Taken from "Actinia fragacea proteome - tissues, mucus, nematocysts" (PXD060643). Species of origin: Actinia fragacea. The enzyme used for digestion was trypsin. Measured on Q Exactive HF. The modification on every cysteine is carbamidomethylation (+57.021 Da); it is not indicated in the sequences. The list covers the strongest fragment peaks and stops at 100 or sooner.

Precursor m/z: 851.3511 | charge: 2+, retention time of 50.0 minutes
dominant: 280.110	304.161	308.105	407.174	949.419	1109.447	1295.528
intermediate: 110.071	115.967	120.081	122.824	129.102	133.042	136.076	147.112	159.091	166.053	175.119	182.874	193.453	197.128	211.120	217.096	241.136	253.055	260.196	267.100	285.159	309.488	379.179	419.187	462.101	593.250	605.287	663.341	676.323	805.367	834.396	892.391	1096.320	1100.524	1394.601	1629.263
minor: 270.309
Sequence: CFVWCGSEASVDER (secure)
PTMs: only the fixed ones | Formula: C71H104N20O25S2 | Cleavages seen: 11 of 13 | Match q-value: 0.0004 | Source protein: Gelsolin-like protein 1 isoform X1 (LOC116300252, A0A6P8IE70) | Protein positions: 319-332 | Observed mass: 1700.688 Da | Peptide ends: one end was not made by the enzyme | Residues whose order the peaks leave open: C1-F2, S10-V11
Assigned peaks: 175.119 y1, 304.161 y2, 419.187 y3, 605.287 y5, 676.323 y6, 805.367 y7, 892.391 y8, 949.419 y9, 1109.447 y10, 1295.528 y11, 1394.601 y12, 308.105 b2, 407.174 b3, 593.250 b4, 133.042 a1, 280.110 a2, 379.179 a3, 120.081 immonium F, 159.091 immonium W